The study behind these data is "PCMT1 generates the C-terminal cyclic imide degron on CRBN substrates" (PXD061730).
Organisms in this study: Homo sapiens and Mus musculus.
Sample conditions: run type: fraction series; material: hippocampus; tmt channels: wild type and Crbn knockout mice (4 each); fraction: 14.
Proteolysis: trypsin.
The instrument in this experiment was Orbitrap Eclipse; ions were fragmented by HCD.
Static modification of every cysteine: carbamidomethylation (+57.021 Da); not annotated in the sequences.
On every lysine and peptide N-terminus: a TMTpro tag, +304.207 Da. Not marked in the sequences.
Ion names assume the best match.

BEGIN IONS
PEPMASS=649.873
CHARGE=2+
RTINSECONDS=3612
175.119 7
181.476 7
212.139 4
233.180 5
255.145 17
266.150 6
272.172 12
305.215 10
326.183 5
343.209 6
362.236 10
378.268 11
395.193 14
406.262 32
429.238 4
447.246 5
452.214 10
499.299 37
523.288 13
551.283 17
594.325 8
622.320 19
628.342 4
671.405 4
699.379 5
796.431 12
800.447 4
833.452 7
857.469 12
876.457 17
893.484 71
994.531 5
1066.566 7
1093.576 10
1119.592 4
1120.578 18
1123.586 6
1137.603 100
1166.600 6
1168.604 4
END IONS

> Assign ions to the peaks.
y1 +R 175.119, y2 +P 272.172, y3 +A 343.209, y5 +GV 499.299, y6 +E 628.342, y7 +A 699.379, y8 +P 796.431, y9 +P 893.484, y9++ 447.246, b1 +T 406.262, b4 +PPA 671.405, b5 +E 800.447, b6 +G 857.469, y2-NH3 255.145, y3-NH3 326.183, y9-NH3 876.457, a1 378.268, int(PPA) 266.150, int(PPAE) 395.193, int(PPAEG) 452.214, int(PPAEGV) 551.283, tag ion 305.215

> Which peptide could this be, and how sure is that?
TPPAEGVAPR
Conf.: 0.99
Other possibilities: n/a